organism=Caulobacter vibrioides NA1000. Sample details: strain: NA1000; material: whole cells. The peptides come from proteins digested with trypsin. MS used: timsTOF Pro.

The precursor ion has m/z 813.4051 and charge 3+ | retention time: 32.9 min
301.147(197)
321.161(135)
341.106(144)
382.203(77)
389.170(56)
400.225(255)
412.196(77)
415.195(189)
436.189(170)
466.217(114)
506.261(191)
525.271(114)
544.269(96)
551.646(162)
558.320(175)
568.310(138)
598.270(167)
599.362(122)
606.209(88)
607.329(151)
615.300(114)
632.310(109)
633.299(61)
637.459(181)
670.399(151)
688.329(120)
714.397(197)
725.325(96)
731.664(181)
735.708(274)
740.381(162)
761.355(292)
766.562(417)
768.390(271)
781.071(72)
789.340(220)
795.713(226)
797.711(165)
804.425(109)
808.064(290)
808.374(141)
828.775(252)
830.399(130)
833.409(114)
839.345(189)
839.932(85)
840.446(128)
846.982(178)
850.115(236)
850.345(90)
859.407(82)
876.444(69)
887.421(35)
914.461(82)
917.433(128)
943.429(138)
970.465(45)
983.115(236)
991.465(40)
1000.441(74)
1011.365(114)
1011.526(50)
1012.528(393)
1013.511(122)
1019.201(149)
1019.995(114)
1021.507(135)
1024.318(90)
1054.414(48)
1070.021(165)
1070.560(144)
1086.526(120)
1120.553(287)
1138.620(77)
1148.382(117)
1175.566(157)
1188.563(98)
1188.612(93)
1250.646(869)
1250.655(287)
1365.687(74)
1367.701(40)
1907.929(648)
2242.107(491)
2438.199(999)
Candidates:
#1 AQTVMTEAAGLDPAAPEDAAQKPR	99%
Mods: none
Formula: C102H168N30O37S
Precursor mass error: +1.1 ppm
Intensity explained: 33%
Backbone bonds with an ion: 12 of 23
Organism: Caulobacter vibrioides
Order taken from the database: A1-T3, G10-L11, P13-A15, E17-D18, A20-R24
Assigned peaks:
| m/z | ion |
|---|---|
| 301.147 | b3 |
| 382.203 | b4-H2O |
| 400.225 | b4 |
| 506.261 | y9^2+ |
| 599.362 | y5 |
| 632.310 | b6 |
| 670.399 | y6 |
| 761.355 | b7 |
| 768.390 | y15^2+ |
| 914.461 | y8 |
| 943.429 | b10-NH3 |
| 1011.526 | y9 |
| 1019.995 | y20^2+ |
| 1175.566 | y23-NH3^2+ |
| 1188.563 | b12 |
| 1250.646 | y12 |
| 1365.687 | y13 |
| 1907.929 | y19 |
| 2438.199 | p |